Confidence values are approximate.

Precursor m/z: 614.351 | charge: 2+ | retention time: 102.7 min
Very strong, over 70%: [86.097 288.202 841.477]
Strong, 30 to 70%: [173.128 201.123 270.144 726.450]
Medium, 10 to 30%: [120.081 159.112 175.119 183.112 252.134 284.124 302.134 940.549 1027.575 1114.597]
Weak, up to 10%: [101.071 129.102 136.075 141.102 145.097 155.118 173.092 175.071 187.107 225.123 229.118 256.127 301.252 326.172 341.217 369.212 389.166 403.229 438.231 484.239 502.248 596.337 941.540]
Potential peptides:
1. LSSVDLPLDLR	0.99
Theoretical neutral mass: 1226.6871 Da
Matched intensity: 85%
Protein match: Mg-protoporphyrin IX chelatase (chlL, R9ZSC9)
Protein positions: 266-276
Order not fixed by the main ion series: L6-L8
Explained peaks: 288.20 = y2+, 86.10 = L/I immonium, 841.48 = y7+, 726.45 = y6+, 270.14 = b3-H2O+, 201.12 = b2+, 173.13 = a2+, 159.11 = int. SV-CO, 1027.58 = y9+, 302.13 = int. SVD, 183.11 = b2-H2O+, 175.12 = y1+, 940.55 = y8+, 1114.60 = y10+, 284.12 = int. SVD-H2O, 187.11 = int. SV, 389.17 = int. SSVD, 596.34 = y5-NH3+, 369.21 = b4-H2O+, 326.17 = int. DLP, 502.25 = b5+, 229.12 = int. DL, 403.23 = y3+, 484.24 = b5-H2O+, 175.07 = int. SS

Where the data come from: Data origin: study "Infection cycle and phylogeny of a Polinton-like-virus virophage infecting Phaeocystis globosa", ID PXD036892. Conditions of this sample: method: Q Exactive HF. Peptides were produced with trypsin as the protease. The peptide ions were fragmented by HCD.